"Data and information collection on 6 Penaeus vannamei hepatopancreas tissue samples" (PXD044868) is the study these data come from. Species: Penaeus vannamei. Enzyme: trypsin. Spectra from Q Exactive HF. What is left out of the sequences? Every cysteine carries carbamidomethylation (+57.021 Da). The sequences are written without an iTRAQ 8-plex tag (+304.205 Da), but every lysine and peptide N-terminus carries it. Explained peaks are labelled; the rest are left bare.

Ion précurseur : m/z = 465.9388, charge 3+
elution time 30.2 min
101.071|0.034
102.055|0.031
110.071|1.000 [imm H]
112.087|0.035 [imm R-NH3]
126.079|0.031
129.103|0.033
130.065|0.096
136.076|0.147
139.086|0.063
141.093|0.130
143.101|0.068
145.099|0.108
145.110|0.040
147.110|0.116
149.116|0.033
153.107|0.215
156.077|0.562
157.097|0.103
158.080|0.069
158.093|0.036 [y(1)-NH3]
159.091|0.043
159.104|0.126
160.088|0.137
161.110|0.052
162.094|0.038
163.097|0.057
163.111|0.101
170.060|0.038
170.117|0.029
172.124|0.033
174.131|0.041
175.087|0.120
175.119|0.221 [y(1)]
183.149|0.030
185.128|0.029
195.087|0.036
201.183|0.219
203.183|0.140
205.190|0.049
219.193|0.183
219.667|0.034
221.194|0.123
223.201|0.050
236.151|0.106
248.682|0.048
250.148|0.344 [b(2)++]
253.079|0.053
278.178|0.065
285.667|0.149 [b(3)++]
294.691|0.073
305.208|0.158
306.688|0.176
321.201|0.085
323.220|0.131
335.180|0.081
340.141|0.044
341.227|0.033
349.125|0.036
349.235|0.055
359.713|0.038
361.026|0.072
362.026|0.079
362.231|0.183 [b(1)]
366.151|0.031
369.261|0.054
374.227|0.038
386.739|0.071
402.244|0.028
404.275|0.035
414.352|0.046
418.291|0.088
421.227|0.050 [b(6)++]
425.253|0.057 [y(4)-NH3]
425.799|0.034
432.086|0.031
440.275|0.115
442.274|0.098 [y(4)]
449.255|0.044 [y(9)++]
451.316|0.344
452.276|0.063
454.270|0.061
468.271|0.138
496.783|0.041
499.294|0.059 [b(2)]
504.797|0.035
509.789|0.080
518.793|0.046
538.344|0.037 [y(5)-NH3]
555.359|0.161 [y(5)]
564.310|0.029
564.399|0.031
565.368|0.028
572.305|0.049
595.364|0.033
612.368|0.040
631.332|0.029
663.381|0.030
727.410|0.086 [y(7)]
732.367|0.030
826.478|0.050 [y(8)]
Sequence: GHAVGDIPGIR
P(correct): 0.99
Modifications: only the fixed ones
Chemical formula: C54[13C]7H102N19[15N]O17
Explained intensity: 28%
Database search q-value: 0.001
Organism: Penaeus vannamei
Neutral mass: 1394.795 Da
Order taken from the database: G5-D6, P8-I10